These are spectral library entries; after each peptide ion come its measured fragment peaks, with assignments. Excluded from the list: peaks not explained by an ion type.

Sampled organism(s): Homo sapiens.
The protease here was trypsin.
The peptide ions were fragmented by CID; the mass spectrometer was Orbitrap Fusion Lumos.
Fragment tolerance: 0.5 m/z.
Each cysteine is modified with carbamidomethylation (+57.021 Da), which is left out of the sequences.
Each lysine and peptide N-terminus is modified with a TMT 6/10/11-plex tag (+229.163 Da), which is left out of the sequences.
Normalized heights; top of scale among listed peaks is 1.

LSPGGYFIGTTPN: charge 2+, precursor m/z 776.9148
pic 230.1 / 0.150 = y2,
pic 331.2 / 0.089 = y3,
pic 343.3 / 0.016 = b1,
pic 430.4 / 0.047 = b2,
pic 471.3 / 0.031 = y5-H2O,
pic 489.3 / 0.111 = y5,
pic 602.6 / 0.185 = y6,
pic 749.5 / 0.069 = y7,
pic 768.1 / 0.119 = parent-H2O++,
pic 804.6 / 0.081 = b6,
pic 951.7 / 0.180 = b7,
pic 1064.8 / 0.341 = b8,
pic 1065.7 / 0.011 = b8 13C,
pic 1121.7 / 0.036 = b9,
pic 1123.6 / 0.057 = y11,
pic 1210.7 / 0.028 = y12,
pic 1222.8 / 0.226 = b10,
pic 1305.8 / 0.021 = b11-H2O,
pic 1323.8 / 1.000 = b11,
pic 1324.9 / 0.044 = b11 13C
Confidence in the match: 99%

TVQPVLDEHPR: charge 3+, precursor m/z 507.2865
pic 175.1 / 0.026 = y1,
pic 272.2 / 0.185 = y2,
pic 279.9 / 0.182 = b3++,
pic 328.5 / 0.270 = b4++,
pic 378.0 / 0.262 = b5++,
pic 384.0 / 0.220 = y6++,
pic 409.3 / 0.108 = y3,
pic 430.4 / 0.150 = b2,
pic 434.3 / 0.036 = b6++,
pic 482.1 / 0.619 = y8++,
pic 538.3 / 0.134 = y4,
pic 558.4 / 1.000 = b3,
pic 653.4 / 0.334 = y5,
pic 754.5 / 0.158 = b5,
pic 766.4 / 0.558 = y6,
pic 865.4 / 0.026 = y7,
pic 962.6 / 0.049 = y8,
pic 982.6 / 0.016 = b7
Confidence in the match: 99%